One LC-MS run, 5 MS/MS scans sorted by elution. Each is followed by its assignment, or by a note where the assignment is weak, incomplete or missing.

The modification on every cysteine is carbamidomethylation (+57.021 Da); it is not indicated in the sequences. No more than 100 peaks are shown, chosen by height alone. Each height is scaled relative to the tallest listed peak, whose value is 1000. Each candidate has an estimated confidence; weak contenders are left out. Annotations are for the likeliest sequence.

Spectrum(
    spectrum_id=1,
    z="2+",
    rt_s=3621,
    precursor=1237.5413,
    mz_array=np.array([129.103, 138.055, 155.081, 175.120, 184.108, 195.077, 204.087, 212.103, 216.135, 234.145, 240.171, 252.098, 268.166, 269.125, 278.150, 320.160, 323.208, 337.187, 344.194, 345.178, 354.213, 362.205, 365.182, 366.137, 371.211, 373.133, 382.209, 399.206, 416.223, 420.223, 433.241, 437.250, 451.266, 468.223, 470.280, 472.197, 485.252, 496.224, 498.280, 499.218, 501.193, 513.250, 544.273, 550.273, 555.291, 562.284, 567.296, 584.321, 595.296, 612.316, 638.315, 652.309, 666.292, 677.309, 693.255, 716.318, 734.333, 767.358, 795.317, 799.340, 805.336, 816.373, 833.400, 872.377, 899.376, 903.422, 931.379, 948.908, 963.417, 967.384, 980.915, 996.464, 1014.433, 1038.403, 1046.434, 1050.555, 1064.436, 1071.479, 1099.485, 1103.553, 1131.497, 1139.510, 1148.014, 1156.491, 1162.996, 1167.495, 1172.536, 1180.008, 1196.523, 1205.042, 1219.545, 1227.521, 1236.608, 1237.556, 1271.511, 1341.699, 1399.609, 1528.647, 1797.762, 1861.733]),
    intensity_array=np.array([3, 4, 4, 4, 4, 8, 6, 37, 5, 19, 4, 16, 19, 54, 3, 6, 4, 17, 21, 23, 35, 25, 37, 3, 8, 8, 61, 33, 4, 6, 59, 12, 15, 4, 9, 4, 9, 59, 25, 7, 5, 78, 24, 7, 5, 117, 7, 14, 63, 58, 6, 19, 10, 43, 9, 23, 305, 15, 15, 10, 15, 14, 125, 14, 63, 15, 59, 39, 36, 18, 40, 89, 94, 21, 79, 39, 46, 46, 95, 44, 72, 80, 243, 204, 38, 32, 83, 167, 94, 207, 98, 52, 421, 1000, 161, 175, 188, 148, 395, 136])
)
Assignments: y2 = 234.145; y3 = 362.205; y4 = 433.241; y5 = 562.284; y6 = 677.309; y7 = 734.333; y8 = 833.400; y9 = 996.464; y10 = 1156.491; y11 = 1271.511; y12 = 1399.609; y13 = 1528.647; y16 = 1861.733; y16++ = 931.379; y17++ = 980.915; y18++ = 1046.434; y20++ = 1131.497; y21++ = 1180.008; b2 = 212.103; b3 = 269.125; b4 = 382.209; b5 = 513.250; b6 = 612.316; b8 = 816.373; y1-H2O = 129.103; y2-H2O = 216.135; y3-H2O = 344.194; y3-NH3 = 345.178; y5-H2O = 544.273; y7-H2O = 716.318; y16-CH4SO = 1797.762; y18-CH4SO++ = 1014.433; y20-CH4SO++ = 1099.485; y21-CH4SO++ = 1148.014; b2-NH3 = 195.077; b3-NH3 = 252.098; b4-NH3 = 365.182; b5-NH3 = 496.224; b6-NH3 = 595.296; b7-NH3 = 652.309; b8-NH3 = 799.340; a2 = 184.108; a4 = 354.213; a5 = 485.252; a6 = 584.321; precursor-CH4SO++ = 1205.042; int(PG) = 155.081; int(PGI) = 268.166; int(YVG) = 320.160; int(GDEA) = 373.133; int(PGIM) = 399.206
Possible identities:
#1 NPGIMVGM(ox)EEKDCYVGDEAQSK with an M+1 precursor (0.99)
Share of listed intensity explained: 59%
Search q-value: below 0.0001

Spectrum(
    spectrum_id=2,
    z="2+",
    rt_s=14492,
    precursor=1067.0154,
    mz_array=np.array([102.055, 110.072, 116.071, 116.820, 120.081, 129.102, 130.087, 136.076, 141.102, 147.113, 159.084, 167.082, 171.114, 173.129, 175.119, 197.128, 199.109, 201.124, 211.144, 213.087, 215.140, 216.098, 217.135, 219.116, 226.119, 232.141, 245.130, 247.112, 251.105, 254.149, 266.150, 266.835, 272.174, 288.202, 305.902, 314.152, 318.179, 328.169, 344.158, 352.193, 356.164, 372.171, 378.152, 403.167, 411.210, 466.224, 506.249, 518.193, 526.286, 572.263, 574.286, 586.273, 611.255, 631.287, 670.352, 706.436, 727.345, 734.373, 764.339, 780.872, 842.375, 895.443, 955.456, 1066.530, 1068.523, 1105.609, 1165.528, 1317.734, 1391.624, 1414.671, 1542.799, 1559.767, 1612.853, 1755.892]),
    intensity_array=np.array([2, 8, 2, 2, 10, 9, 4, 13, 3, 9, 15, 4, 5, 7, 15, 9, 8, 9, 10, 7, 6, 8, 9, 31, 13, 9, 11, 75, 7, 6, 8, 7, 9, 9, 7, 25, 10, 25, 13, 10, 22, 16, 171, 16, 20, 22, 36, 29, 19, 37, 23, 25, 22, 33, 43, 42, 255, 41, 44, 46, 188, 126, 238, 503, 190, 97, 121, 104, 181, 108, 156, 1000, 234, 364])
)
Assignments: y1 = 147.113; y3 = 318.179; y8 = 727.345; y9 = 842.375; y10 = 955.456; y15 = 1559.767; y17 = 1755.892; b2 = 247.112; b3 = 378.152; y1-H2O = 129.102; y1-NH3 = 130.087; b3-CH4SO = 314.152; b4-CH4SO = 411.210; a2 = 219.116; int(PV) = 197.128; int(PF-CO) = 217.135; int(PF) = 245.130; int(VMP) = 328.169; Imm-H = 110.072; Imm-F = 120.081
Possible identities:
#1 M(ox)VMPVPFFNVIN(deam)GGSHAGNK (0.75)
#2 something else (0.25)

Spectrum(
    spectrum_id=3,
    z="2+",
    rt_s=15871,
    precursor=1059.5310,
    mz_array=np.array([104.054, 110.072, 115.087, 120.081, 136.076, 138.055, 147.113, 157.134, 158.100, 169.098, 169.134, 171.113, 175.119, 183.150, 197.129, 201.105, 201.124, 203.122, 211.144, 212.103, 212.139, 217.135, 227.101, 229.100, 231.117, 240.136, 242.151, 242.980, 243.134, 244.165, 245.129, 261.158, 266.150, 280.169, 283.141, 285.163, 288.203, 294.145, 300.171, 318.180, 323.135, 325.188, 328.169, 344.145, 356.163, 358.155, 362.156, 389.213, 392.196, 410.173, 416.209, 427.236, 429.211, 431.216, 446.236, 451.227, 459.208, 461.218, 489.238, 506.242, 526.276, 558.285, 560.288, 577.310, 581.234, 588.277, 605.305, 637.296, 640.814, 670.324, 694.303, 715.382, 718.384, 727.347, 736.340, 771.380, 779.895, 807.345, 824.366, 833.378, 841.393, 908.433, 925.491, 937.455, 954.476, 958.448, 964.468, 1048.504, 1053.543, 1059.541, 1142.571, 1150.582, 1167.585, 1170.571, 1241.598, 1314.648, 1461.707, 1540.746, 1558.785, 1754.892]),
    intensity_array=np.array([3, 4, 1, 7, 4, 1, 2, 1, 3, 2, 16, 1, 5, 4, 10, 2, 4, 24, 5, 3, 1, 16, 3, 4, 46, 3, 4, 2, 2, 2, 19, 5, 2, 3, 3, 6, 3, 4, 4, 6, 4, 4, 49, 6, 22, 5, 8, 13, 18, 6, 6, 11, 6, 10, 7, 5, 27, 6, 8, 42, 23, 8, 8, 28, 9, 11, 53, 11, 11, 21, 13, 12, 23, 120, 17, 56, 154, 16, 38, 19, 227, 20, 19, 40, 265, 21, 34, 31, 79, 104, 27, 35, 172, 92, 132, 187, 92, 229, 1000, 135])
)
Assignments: y1 = 147.113; y2 = 261.158; y3 = 318.180; y4 = 389.213; y5 = 526.276; y7 = 670.324; y8 = 727.347; y9 = 841.393; y10 = 954.476; y11 = 1053.543; y12 = 1167.585; y13 = 1314.648; y14 = 1461.707; y15 = 1558.785; y15++ = 779.895; y17 = 1754.892; b2 = 231.117; b3 = 362.156; b4 = 459.208; b5 = 558.285; y9-NH3 = 824.366; y10-NH3 = 937.455; y15-H2O = 1540.746; y15-NH3++ = 771.380; b3-H2O = 344.145; a2 = 203.122; a4 = 431.216; int(PV-CO) = 169.134; int(PV) = 197.129; int(MP-CO) = 201.105; int(PF-CO) = 217.135; int(MP) = 229.100; int(PF) = 245.129; int(VMP) = 328.169; int(PFF) = 392.196; int(VMPV) = 427.236; int(PFFN) = 506.242; int(PFFNV) = 605.305; Imm-M = 104.054; Imm-H = 110.072; Imm-F = 120.081
Possible identities:
#1 MVMPVPFFNVINGGSHAGNK with an M+2 precursor (0.99)
Share of listed intensity explained: 79%
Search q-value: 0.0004

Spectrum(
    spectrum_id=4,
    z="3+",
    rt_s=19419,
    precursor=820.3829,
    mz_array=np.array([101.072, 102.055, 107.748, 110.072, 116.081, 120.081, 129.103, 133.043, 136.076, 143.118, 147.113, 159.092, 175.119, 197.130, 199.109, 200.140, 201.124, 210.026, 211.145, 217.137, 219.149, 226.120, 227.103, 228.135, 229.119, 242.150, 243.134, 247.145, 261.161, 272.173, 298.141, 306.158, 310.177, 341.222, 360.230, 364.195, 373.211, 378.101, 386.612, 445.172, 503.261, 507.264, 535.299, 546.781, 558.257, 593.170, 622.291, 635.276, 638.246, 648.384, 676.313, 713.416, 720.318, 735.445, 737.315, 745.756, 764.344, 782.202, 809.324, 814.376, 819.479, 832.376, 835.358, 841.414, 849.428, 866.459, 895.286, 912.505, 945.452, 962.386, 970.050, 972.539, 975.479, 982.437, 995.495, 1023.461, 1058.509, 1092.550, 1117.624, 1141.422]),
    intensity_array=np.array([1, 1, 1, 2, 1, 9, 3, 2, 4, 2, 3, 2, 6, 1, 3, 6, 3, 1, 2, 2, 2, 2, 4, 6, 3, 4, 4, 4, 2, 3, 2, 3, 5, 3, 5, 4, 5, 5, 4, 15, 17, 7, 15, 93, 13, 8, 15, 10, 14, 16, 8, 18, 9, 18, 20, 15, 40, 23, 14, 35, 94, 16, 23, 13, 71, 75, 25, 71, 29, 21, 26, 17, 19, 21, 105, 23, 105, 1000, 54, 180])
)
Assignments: y1 = 175.119; y4 = 535.299; y5 = 648.384; y6 = 866.459; y7 = 995.495; y8 = 1092.550; y8++ = 546.781; b2 = 247.145; b3 = 360.230; b4 = 507.264; b5 = 622.291; b6 = 737.315; b9 = 1141.422; y6-NH3 = 849.428; a2 = 219.149; precursor-H2O+++ = 814.376; int(PE-CO) = 199.109; int(LN-CO) = 200.140; int(DL-CO) = 201.124; int(IP) = 211.145; int(PE) = 227.103; int(LN) = 228.135; int(DL) = 229.119; int(FI) = 261.161; int(PEW(diox)) = 445.172; int(IPEW(diox)) = 558.257; Imm-E = 102.055; Imm-F = 120.081; Imm-C(cam) = 133.043; Imm-W = 159.092
Possible identities:
#1 VFIM(ox)DDCEDLIPEW(diox)LNFVR (0.40)
#2 something else (0.60)

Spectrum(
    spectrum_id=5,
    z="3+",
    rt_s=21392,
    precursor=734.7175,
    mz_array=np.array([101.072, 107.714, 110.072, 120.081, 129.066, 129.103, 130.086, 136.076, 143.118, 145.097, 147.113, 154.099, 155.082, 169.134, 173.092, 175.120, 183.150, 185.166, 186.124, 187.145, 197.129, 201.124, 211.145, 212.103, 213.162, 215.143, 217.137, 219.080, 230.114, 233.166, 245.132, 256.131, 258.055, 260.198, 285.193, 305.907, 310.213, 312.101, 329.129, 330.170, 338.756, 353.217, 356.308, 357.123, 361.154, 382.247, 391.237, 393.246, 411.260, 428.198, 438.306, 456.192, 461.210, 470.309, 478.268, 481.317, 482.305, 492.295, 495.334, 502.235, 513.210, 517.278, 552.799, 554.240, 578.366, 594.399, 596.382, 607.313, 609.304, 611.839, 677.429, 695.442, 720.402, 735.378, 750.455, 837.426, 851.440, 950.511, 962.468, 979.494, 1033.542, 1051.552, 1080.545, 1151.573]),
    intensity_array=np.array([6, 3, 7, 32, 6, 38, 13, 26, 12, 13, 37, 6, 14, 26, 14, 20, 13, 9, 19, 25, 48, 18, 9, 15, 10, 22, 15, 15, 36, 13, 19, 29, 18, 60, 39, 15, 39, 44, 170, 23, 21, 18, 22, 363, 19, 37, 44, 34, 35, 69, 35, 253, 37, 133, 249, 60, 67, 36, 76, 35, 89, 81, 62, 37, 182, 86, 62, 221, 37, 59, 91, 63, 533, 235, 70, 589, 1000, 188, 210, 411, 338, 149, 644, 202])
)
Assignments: y1 = 147.113; y2 = 260.198; y3 = 391.237; y4 = 478.268; y5 = 607.313; y6 = 720.402; y7 = 851.440; y8 = 979.494; y9 = 1080.545; y10 = 1151.573; b2 = 258.055; b3 = 357.123; b4 = 456.192; b5 = 513.210; b8 = 837.426; b9 = 950.511; b10 = 1051.552; y1-H2O = 129.103; y1-NH3 = 130.086; y8-NH3 = 962.468; b10-H2O = 1033.542; b10-H2O++ = 517.278; b11-H2O++ = 552.799; a3 = 329.129; a4 = 428.198; int(TA-CO) = 145.097; int(TA-H2O) = 155.082; int(PV-CO) = 169.134; int(TA) = 173.092; int(VI-CO) = 185.166; int(GK) = 186.124; int(PV) = 197.129; int(TQ-H2O) = 212.103; int(VI) = 213.162; int(ML-CO) = 217.137; int(SM) = 219.080; int(TQ) = 230.114; int(ML) = 245.132; int(VGK) = 285.193; int(PVI) = 310.213; int(TQM) = 361.154; int(VGKP) = 382.247; int(PVIT) = 411.260; int(KPVI) = 438.306; int(MLES) = 461.210; int(QMLE) = 502.235; Imm-Q = 101.072
Possible identities:
#1 CN(-nh3)VVGKPVITATQMLESMIK (0.75)
#2 something else (0.25)

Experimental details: Species listed for the study: Homo sapiens and Toxoplasma gondii RH. Sample details: strain: RH AP2XII-1 mAID / AP2XI-2 mAID; material: infected human foreskin fibroblast cells; genotype: AP2XII-1 and AP2XI-2 conditional double knockdown (auxin-inducible degron); treatment: indole-3-acetic acid (AP2 depletion); time: 48 h; medium: DMEM with 10% fetal bovine serum. Enzyme: trypsin. What were the spectra measured on? Q Exactive HF.